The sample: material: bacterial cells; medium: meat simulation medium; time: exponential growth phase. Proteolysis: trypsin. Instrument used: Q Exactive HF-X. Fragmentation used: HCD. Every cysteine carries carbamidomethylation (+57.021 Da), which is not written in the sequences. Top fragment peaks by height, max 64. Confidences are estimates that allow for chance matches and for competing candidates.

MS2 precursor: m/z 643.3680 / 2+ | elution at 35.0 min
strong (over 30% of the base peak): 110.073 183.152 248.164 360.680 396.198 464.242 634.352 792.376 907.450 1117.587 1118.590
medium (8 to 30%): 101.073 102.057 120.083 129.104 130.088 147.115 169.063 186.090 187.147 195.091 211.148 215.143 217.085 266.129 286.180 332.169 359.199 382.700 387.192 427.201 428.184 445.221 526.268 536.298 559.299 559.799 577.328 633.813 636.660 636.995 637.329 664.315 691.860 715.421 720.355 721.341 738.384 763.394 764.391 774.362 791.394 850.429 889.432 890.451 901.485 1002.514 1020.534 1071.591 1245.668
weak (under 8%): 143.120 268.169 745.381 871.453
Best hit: TIAVGEPSDKLR
Confidence: 0.90
Modifications: none
Calculated mass: 1284.7038 Da
Explained intensity: 14%
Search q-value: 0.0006
Measured neutral mass: 1284.721 Da
Marked peaks:
imm E	102.057
a2	187.147
b2	215.143
b3-H2O	268.169
b3	286.180
y10++	536.298
parent-H2O++	634.352
y6	715.421
y8	901.485
y10	1071.591
Likely also present: QGTSAVHGAPLGSEGISETK [z=3] - y1 147.115, b2 186.090, y2 248.164, y4 464.242, y5 577.328, y7 763.394, y8 850.429, y9 907.450, y10 1020.534, y11 1117.587